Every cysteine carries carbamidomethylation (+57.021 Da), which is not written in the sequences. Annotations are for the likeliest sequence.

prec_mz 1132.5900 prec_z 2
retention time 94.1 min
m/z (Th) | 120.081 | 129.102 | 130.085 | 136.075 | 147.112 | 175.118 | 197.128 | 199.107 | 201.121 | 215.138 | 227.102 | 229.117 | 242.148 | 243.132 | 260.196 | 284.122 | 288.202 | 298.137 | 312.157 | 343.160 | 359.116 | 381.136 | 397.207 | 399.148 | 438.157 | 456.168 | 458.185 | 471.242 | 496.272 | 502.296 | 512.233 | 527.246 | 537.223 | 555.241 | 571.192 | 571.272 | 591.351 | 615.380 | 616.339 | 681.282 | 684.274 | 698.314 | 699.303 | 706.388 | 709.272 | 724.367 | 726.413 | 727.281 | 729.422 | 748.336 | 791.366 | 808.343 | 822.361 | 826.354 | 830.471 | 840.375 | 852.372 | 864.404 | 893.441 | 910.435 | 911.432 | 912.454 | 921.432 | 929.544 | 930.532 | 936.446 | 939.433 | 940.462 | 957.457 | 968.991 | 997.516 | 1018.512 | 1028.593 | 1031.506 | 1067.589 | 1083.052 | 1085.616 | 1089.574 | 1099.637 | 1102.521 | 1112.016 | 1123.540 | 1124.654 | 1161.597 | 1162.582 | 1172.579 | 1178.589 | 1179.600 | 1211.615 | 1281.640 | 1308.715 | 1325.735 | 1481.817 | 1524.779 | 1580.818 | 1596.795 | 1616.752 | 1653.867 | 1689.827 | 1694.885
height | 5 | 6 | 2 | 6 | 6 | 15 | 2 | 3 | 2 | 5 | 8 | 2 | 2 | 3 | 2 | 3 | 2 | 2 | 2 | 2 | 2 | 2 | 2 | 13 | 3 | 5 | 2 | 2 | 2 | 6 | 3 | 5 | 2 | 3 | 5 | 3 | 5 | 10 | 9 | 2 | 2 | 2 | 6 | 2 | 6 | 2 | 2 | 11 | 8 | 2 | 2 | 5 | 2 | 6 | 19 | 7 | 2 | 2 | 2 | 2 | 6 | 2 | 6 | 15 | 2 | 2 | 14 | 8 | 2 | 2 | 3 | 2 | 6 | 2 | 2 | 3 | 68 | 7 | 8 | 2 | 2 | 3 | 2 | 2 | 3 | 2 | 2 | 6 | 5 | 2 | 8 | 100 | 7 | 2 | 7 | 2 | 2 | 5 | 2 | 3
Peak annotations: 147.112 y1 +K, 260.196 y2 +I, 502.296 y4 +NQ, 616.339 y5 +N, 729.422 y6 +L, 830.471 y7 +T, 929.544 y8 +V, 1028.593 y9 +V, 1099.637 y10 +A, 1325.735 y12 +PE, 1481.817 y14 +GV, 1653.867 y16 +GD, 968.991 y19++ +GPE, 1083.052 y21++ +LN[+0.9840], 840.375 b9, 939.433 b10 +V, 129.102 y1-H2O, 130.085 y1-NH3, 1308.715 y12-NH3, 822.361 b9-H2O, 921.432 b10-H2O, 284.122 internal GPE, 298.137 internal PEA, 359.116 internal EGDG, 397.207 internal VPEA, 399.148 internal N[+0.9840]GPE, 456.168 internal PEGDG, 496.272 internal PEAVV, 555.241 internal PEGDGV
Best hit: VLN[+0.9840]GPEGDGVPEAVVTLNNQIK (high, 99%)
Formula: C98H162N26O35
Theoretical neutral mass: 2263.1696 Da
Bond coverage: 15 of 21
Precursor neutral mass: 2263.165 Da

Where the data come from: The sample was obtained from Homo sapiens. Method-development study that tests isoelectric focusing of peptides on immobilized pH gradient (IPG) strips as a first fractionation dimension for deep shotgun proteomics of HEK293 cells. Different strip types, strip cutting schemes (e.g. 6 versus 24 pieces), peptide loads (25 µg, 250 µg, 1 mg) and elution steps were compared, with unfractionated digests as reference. Recorded for this sample: run type: fraction series; strain: HEK293; material: cells; dose: 1 mg peptide; fraction: 01. Peptides were produced with trypsin as the protease. Note that fragmentation was by HCD.